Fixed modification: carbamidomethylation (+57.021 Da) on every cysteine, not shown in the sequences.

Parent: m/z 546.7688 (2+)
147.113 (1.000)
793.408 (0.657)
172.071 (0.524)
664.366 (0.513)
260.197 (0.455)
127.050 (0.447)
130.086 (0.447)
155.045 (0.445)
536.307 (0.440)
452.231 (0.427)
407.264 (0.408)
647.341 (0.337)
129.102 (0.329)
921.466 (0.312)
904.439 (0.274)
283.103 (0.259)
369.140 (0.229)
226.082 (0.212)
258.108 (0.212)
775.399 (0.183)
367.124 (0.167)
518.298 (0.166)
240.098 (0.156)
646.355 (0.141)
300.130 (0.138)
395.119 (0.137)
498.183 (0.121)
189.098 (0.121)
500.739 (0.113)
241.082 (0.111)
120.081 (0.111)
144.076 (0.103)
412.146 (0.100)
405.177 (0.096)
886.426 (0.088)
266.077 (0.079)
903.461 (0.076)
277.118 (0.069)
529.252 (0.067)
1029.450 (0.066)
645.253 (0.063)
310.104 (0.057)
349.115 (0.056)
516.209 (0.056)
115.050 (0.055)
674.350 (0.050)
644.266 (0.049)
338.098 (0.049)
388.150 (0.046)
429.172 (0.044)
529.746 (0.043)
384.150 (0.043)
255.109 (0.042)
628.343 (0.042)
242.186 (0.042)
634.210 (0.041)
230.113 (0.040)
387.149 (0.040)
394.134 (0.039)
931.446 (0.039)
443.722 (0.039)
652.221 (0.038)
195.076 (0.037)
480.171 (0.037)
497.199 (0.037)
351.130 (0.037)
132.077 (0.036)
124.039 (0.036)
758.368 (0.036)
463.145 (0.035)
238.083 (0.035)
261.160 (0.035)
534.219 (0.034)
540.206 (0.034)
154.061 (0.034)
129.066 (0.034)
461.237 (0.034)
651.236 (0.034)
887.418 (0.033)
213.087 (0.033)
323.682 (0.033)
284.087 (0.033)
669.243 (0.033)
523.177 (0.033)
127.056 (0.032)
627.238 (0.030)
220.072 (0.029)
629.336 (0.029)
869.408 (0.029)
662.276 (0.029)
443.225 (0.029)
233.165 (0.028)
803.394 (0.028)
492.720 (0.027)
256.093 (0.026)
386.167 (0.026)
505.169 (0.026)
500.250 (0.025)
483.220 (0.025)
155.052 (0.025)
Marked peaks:
147.113  y1
260.197  y2
407.264  y3
536.307  y4
664.366  y5
793.408  y6
921.466  y7
461.237  y7++
172.071  b2
300.130  b3
429.172  b4
129.102  y1-H2O
130.086  y1-NH3
242.186  y2-H2O
518.298  y4-H2O
646.355  y5-H2O
647.341  y5-NH3
323.682  y5-H2O++
775.399  y6-H2O
903.461  y7-H2O
904.439  y7-NH3
452.231  y7-H2O++
154.061  b2-H2O
155.045  b2-NH3
283.103  b3-NH3
412.146  b4-NH3
540.206  b5-NH3
669.243  b6-NH3
144.076  a2
230.113  internal QE-CO
233.165  internal FL-CO
240.098  internal QE-H2O
258.108  internal QE
261.160  internal FL
277.118  internal EF
369.140  internal EQE-H2O
386.167  internal QEQ
387.149  internal EQE
405.177  internal QEF
534.219  internal EQEF
120.081  imm(F)
Best hit: GNQEQEFLK
Confidence: very high, 99%
Monoisotopic mass: 1091.5247 Da
Precursor error: -1.5 ppm
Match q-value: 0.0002
Neutral mass: 1091.523 Da
Order not shown by the fragments: G1-N2

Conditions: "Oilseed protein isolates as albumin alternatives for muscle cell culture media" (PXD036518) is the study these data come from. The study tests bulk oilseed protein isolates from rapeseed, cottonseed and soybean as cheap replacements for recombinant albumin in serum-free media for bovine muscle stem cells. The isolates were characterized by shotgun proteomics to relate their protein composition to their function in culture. The sample: organism: Glycine max; material: soybean protein isolate; extract: alkaline extraction, acid precipitation, soluble at pH 7.2, ultrafiltration 3 kDa. Digestion enzyme: trypsin. Data were collected with HCD fragmentation on Orbitrap Exploris 480.